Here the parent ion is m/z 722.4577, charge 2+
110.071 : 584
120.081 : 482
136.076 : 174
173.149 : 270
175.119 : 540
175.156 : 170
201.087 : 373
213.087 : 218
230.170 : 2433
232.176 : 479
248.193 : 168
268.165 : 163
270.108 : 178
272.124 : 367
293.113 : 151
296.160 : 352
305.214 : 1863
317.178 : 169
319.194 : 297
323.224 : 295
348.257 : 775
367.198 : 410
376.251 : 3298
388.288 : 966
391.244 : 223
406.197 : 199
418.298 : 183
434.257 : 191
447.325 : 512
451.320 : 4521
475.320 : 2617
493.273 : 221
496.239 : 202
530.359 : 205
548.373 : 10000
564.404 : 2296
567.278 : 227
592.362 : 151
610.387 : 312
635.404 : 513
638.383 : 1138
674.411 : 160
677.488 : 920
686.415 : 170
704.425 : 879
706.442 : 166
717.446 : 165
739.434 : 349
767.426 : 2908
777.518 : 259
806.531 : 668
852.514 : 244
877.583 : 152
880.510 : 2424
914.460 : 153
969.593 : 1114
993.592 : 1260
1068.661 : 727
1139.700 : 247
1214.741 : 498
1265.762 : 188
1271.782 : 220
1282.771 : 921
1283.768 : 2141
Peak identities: 451.320 is y1; 564.404 is y2; 677.488 is y3; 806.531 is y4; 969.593 is y5; 1068.661 is y6; 376.251 is b1; 475.320 is b2; 638.383 is b3; 767.426 is b4; 880.510 is b5; 993.592 is b6; 348.257 is a1; 447.325 is a2; 610.387 is a3; 739.434 is a4; 852.514 is a5; 293.113 is int. YE; 406.197 is int. YEL; 136.076 is immonium Y; 305.214 is cleaved tag
Matches:
* [TMTpro]-AVYELLK[TMTpro] - very high
Chemical formula: C56[13C]14H116N10[15N]4O17; Error: +1.0 ppm; Bond coverage: 6 of 6; Residues the ladder does not order: none

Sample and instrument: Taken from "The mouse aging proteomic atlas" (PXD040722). Taxon: Mus musculus. Experimental condition: strain: C57BL/6J; genotype: wild type; mixed in run: ages 6, 15, 24 and 30 months. Enzyme: trypsin. The instrument was Orbitrap Fusion Lumos.